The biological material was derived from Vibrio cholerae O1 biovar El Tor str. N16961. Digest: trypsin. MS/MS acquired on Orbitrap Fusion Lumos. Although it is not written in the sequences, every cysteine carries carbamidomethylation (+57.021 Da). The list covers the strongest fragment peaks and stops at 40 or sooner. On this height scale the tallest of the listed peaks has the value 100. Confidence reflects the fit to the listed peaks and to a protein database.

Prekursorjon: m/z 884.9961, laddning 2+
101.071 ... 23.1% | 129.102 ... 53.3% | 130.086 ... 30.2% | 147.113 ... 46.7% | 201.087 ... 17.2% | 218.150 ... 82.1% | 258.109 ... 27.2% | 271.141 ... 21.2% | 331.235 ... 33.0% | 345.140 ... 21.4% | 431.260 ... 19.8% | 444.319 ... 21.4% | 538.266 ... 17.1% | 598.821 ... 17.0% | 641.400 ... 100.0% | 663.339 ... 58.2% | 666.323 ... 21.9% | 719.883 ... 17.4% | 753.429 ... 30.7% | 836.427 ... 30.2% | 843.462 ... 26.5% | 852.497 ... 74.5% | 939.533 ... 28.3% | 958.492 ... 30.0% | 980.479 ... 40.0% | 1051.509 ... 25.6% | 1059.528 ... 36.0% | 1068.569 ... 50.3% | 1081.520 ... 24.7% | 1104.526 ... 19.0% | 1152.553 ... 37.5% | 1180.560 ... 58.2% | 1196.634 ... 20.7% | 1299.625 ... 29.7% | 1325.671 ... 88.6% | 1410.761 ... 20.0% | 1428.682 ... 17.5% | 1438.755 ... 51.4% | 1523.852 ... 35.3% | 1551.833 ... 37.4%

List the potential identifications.
* LRAPESVVSEQELIAK [very strong, 99%]

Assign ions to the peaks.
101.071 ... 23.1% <immonium Q> | 129.102 ... 53.3% <y1-18> | 130.086 ... 30.2% <y1-17> | 147.113 ... 46.7% <y1> | 201.087 ... 17.2% <?> | 218.150 ... 82.1% <y2> | 258.109 ... 27.2% <int. EQ> | 271.141 ... 21.2% <?> | 331.235 ... 33.0% <y3> | 345.140 ... 21.4% <int. SEQ> | 431.260 ... 19.8% <?> | 444.319 ... 21.4% <y4> | 538.266 ... 17.1% <?> | 598.821 ... 17.0% <b11(2+)> | 641.400 ... 100.0% <?> | 663.339 ... 58.2% <b12(2+)> | 666.323 ... 21.9% <?> | 719.883 ... 17.4% <b13(2+)> | 753.429 ... 30.7% <b7> | 836.427 ... 30.2% <?> | 843.462 ... 26.5% <?> | 852.497 ... 74.5% <b8> | 939.533 ... 28.3% <b9> | 958.492 ... 30.0% <?> | 980.479 ... 40.0% <?> | 1051.509 ... 25.6% <?> | 1059.528 ... 36.0% <?> | 1068.569 ... 50.3% <b10> | 1081.520 ... 24.7% <?> | 1104.526 ... 19.0% <?> | 1152.553 ... 37.5% <?> | 1180.560 ... 58.2% <?> | 1196.634 ... 20.7% <b11> | 1299.625 ... 29.7% <?> | 1325.671 ... 88.6% <b12> | 1410.761 ... 20.0% <y13-18> | 1428.682 ... 17.5% <?> | 1438.755 ... 51.4% <b13> | 1523.852 ... 35.3% <a14> | 1551.833 ... 37.4% <b14>
Probable second peptide in the scan: AESLHQGLSGAELSNTTDSDPIQGVK (3+, m/z 885.43): b2 at 201.087; y4 at 431.260; b5 at 538.266; y6 at 641.400; b6 at 666.323; b8 at 836.427; y8 at 843.462; y9 at 958.492; b10 at 980.479; y10 at 1059.528; b12 at 1180.560